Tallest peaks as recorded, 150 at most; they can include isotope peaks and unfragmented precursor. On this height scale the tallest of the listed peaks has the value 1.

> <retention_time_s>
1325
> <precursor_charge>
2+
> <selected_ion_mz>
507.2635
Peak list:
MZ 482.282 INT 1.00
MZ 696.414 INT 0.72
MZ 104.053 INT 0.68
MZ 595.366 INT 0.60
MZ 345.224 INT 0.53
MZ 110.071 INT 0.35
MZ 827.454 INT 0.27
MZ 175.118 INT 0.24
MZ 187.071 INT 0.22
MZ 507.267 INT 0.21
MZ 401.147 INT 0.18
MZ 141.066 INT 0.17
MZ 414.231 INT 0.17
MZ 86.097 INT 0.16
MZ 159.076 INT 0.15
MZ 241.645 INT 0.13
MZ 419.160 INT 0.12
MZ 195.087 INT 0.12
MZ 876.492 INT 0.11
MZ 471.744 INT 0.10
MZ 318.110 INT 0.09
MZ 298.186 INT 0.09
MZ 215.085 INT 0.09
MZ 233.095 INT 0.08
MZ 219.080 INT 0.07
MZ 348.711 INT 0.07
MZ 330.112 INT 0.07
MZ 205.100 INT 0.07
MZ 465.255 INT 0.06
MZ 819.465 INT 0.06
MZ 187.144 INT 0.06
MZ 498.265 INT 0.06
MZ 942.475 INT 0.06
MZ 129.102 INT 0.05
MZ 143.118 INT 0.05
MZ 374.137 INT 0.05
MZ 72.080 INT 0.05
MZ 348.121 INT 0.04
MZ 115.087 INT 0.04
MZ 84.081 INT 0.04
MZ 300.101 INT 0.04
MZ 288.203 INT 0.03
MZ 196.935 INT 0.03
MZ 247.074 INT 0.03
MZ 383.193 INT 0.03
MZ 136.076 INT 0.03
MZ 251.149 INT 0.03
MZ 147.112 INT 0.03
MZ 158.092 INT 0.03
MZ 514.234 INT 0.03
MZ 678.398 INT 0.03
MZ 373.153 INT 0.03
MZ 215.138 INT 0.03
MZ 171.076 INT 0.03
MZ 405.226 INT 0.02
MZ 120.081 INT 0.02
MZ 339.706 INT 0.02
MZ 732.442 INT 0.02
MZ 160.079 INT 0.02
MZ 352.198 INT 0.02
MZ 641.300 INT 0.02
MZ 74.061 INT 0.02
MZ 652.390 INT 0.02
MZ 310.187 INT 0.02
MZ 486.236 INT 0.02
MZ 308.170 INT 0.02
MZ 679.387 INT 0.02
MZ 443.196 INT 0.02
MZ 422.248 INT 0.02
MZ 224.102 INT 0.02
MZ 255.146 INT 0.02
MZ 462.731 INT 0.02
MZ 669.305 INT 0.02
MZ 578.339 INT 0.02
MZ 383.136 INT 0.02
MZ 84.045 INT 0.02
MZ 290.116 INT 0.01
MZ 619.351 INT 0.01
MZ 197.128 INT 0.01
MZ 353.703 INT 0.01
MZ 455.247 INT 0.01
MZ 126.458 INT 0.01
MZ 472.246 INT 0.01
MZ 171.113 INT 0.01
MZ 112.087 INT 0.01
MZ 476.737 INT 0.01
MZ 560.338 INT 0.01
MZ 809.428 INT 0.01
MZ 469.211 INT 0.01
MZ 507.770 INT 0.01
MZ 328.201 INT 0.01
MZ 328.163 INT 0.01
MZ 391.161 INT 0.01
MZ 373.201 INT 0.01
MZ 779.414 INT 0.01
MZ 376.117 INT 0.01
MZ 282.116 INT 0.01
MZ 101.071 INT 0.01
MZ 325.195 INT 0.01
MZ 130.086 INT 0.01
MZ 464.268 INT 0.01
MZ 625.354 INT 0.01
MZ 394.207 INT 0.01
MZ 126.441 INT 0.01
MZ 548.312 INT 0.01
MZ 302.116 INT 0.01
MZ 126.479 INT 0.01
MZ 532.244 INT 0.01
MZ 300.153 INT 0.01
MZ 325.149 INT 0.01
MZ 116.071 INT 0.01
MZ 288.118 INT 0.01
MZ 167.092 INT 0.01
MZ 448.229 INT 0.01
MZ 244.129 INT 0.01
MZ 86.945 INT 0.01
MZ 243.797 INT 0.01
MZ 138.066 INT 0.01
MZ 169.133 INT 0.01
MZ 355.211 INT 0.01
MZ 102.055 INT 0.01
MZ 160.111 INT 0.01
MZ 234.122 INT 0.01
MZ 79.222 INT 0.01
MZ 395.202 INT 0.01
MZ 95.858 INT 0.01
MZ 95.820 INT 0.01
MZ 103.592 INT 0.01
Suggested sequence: ADMTLHGLR
Match confidence: high
Not ruled out: none
Chemical formula: C42H72N14O13S
Calculated mass: 1012.5124 Da
Mass error: +0.0 ppm
Intensity explained: 82%
Bonds covered: 8 of 8
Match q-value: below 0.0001
Protein: Adenosine deaminase domain-containing protein (SMACR_07113, A0A8S8ZWW9)
Taxon: Sordaria macrospora
Precursor neutral mass: 1012.512 Da
Stretches of unproven order: none
Identified fragments:
immonium T 74.06
immonium L/I 86.10
immonium M 104.05
immonium H 110.07
immonium R-NH3 112.09
int(GL-CO) 143.12
y1-NH3 158.09
a2 159.08
a2 isotope 160.08
int(GL) 171.11
y1 175.12
b2 187.07
int(TL-CO) 187.14
int(TL-H2O) 197.13
int(MT-CO) 205.10
int(MT-H2O) 215.09
int(TL) 215.14
int(DM-CO) 219.08
int(MT) 233.10
y4++ 241.65
int(DM) 247.07
int(LH) 251.15
y2 288.20
a3 290.12
y5++ 298.19
b3-H2O 300.10
int(LHG) 308.17
b3 318.11
y3-NH3 328.20
int(DMT-H2O) 330.11
y6-H2O++ 339.71
y3 345.22
int(DMT) 348.12
y6++ 348.71
int(TLH) 352.20
a4 391.16
b4-H2O 401.15
y7-H2O++ 405.23
y7++ 414.23
b4 419.16
y4-NH3 465.26
y8++ 471.74
y8++ isotope 472.25
y4 482.28
parent++ 507.27
parent++ isotope 507.77
b5-H2O 514.23
b5 532.24
y5-NH3 578.34
y5 595.37
b6 669.31
y6-H2O 678.40
y6-NH3 679.39
y6 696.41
y7 827.45
y8 942.48
Probably mixed in: HGSLAYLPR/2 at m/z 507.28, with b2 195.09, b4 395.20, y5 619.35, y6 732.44, y7 819.47, y8 876.49

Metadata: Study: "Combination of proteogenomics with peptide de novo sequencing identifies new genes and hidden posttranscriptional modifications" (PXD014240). The sample was sourced from Sordaria macrospora. The sample: strain: R19027 (wild type); genotype: wild type; genome: PRJNA391581; material: mycelium; time: 7 days; medium: BMM liquid medium; method: trypsin digestion, pH 8. Enzyme used for proteolysis: trypsin.